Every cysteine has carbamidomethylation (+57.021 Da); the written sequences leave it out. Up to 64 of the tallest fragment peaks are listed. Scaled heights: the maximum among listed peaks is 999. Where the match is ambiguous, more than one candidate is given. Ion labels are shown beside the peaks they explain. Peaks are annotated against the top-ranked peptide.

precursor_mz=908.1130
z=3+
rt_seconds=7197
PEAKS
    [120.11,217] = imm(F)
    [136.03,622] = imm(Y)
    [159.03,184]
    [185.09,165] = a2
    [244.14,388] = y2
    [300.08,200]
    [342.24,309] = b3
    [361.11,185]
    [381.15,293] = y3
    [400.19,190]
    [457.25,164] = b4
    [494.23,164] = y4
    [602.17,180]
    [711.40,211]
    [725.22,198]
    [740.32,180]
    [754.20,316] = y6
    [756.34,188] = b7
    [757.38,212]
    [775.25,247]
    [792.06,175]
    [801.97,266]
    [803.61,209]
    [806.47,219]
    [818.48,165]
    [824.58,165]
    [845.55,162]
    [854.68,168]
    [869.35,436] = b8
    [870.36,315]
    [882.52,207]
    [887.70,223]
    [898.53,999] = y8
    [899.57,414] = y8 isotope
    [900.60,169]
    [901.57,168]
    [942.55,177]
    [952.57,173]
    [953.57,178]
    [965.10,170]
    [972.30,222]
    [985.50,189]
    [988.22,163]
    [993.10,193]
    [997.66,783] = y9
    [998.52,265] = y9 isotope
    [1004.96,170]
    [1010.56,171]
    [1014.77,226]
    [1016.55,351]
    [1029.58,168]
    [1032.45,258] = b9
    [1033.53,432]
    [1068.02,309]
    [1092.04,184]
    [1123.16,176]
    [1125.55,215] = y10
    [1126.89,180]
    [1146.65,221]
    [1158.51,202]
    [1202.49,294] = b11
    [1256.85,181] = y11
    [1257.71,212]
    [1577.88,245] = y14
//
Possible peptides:
  DPEDQGNLYIGYTMQVGSFILHPK, probability 99%
Chemical formula: C123H184N30O38S | Theoretical neutral mass: 2721.3109 Da | Mass error: +2.3 ppm | Share of listed intensity explained: 43% | Cleavages seen: 15 of 23 | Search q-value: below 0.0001 | Protein: Integrin alpha-3 (ITGA3, P26006) | Taxon: Homo sapiens | Measured neutral mass: 2721.317 Da

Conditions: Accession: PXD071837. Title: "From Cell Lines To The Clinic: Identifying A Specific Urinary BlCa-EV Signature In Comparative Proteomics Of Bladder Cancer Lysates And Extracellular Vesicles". organism=Homo sapiens. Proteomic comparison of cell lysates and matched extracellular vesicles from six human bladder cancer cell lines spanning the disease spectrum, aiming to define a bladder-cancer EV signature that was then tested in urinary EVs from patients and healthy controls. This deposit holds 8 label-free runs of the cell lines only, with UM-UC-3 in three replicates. Protein cleavage by trypsin. MS instrument: Orbitrap Eclipse | fragmentation: HCD. MS2 resolution: low (0.5 m/z tolerance).